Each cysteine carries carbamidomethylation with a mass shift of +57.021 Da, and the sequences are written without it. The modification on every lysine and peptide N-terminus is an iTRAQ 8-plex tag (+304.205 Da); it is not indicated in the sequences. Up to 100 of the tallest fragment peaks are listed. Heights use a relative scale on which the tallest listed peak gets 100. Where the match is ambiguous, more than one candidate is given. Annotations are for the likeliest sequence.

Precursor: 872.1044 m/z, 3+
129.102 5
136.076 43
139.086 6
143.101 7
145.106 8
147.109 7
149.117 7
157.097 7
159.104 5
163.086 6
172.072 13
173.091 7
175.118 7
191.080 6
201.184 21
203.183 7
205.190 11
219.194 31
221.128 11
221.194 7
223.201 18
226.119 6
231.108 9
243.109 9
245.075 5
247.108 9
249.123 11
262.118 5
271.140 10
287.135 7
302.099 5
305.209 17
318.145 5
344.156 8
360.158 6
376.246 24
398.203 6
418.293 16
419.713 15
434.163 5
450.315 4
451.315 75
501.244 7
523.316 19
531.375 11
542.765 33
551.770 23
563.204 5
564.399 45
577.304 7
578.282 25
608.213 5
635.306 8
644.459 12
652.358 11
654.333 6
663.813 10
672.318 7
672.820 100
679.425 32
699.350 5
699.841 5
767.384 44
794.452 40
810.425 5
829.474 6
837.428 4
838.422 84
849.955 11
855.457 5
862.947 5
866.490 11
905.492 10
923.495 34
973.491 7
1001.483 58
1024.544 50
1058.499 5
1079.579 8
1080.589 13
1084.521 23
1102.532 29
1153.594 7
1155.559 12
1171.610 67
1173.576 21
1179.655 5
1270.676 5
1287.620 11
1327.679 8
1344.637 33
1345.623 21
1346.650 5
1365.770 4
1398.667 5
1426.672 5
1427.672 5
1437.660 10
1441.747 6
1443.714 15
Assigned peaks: 451.315 (y1), 564.399 (y2), 679.425 (y3), 794.452 (y4), 923.495 (y5), 1024.544 (y6), 1171.610 (y7), 1270.676 (y8), 1441.747 (y10), 376.246 (b1), 523.316 (b2), 652.358 (b3), 767.384 (b4), 838.422 (b5), 1001.483 (b6), 1102.532 (b7), 1173.576 (b8), 1287.620 (b9), 1344.637 (b10), 1443.714 (b11), 905.492 (y5-H2O), 1153.594 (y7-H2O), 577.304 (y7-H2O^2), 1084.521 (b7-H2O), 1155.559 (b8-H2O), 1426.672 (b11-NH3), 810.425 (a5), 973.491 (a6), 129.102 (internal GV-CO), 157.097 (internal GV), 172.072 (internal NG), 173.091 (internal TA), 221.128 (internal FT-CO), 243.109 (internal ANG), 245.075 (internal ED), 249.123 (internal FT), 271.140 (internal NGV), 287.135 (internal TAN), 344.156 (internal TANG), 136.076 (Y immonium), 305.209 (whole tag), 1427.672 (b11-NH3 iso1)
Proposed sequence: AFEDAYTANGVFTEDDLK, almost certain
PTMs: only the fixed ones | Intensity explained: 60% | Bond coverage: 17 of 17 | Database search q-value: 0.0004 | From protein: Transketolase-like pyrimidine-binding domain-containing protein (PTTT1_LOCUS10508, A0A8J9SH34) | Taxon: Phaeodactylum tricornutum | Stretches of unproven order: none

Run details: Organism(s): Phaeodactylum tricornutum. The sample: material: cells. Proteins were proteolysed with trypsin. Spectra from LTQ Orbitrap Velos.